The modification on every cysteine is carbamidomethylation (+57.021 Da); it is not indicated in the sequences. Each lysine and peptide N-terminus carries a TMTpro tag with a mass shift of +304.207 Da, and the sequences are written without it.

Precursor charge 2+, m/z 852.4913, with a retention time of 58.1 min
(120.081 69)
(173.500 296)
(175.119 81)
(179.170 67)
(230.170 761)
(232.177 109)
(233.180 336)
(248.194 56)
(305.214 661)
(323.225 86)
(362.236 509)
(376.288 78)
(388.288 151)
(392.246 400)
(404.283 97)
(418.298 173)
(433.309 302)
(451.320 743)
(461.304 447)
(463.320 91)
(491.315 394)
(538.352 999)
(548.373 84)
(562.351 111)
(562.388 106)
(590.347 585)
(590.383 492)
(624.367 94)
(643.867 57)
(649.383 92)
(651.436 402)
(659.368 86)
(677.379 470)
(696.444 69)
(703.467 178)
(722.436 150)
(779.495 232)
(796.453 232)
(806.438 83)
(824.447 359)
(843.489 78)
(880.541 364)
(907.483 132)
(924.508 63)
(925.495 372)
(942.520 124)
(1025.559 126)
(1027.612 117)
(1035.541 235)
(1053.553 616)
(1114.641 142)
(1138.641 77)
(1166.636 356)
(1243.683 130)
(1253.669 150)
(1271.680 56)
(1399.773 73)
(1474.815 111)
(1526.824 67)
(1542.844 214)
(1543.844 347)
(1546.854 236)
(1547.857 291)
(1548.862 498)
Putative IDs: {"GVESFTQISK": "near certain"}
PTMs: only the fixed ones
Elemental formula: C64[13C]14H128N14[15N]4O23
Precursor mass error: -4.1 ppm
Cleavages seen: 9 of 9
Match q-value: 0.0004
Assigned peaks: 538.352 y2 | 451.320 y1 | 305.214 intact tag | 1053.553 b7 | 590.347 b3 | 362.236 b1 | 677.379 b4 | 461.304 b2 | 651.436 y3 | 925.495 b6 | 880.541 y5 | 824.447 b5 | 1166.636 b8 | 433.309 a2 | 1035.541 b7-H2O | 796.453 a5 | 779.495 y4 | 1253.669 b9 | 1114.641 y7 | 907.483 b6-H2O | 1243.683 y8 | 1025.559 a7 | 1027.612 y6 | 562.351 a3 | 649.383 a4 | 659.368 b4-H2O | 806.438 b5-H2O | 843.489 prec-H2O²⁺ | 1138.641 a8 | 120.081 immonium F

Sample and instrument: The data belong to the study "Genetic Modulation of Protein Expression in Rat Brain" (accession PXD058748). Derived from Rattus norvegicus. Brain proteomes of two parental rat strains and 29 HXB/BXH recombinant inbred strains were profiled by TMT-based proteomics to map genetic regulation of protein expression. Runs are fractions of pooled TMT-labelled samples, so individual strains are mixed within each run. Conditions of this sample: material: whole brain. The sample was digested using trypsin. Peptides were fragmented with HCD and the spectra were recorded on Orbitrap Fusion.